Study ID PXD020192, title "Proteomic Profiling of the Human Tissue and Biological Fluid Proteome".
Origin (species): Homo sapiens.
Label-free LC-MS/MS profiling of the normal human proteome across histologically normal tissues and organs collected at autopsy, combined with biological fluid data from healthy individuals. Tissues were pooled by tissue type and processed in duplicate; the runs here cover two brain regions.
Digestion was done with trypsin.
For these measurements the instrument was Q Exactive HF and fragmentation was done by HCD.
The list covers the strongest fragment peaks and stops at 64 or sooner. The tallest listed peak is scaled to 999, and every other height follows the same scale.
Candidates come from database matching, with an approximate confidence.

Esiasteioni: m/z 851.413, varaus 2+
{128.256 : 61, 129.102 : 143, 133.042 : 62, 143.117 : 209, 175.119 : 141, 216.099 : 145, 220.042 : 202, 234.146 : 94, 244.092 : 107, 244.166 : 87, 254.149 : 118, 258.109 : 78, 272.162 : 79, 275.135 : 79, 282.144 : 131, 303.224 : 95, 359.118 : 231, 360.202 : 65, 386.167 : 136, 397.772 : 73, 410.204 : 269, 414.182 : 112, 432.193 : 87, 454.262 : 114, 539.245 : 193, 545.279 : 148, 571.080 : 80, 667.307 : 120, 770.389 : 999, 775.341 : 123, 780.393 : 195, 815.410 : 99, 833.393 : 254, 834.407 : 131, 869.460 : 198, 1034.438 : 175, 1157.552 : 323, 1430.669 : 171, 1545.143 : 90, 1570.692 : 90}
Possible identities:
#1 [Carbamidomethyl]-ITC[Carbamidomethyl]LC[Carbamidomethyl]QVPQNAANR: 70%
Neutral mass: 1700.811 Da
Annotated peaks: 175.119 (y1+), 360.202 (y3+), 770.389 (y7+), 869.460 (y8+), 1430.669 (y12+), 272.162 (b2+), 432.193 (b3+), 545.279 (b4+), 1157.552 (b9+), 254.149 (b2-H2O+), 414.182 (b3-H2O+), 143.117 (a1+), 244.166 (a2+)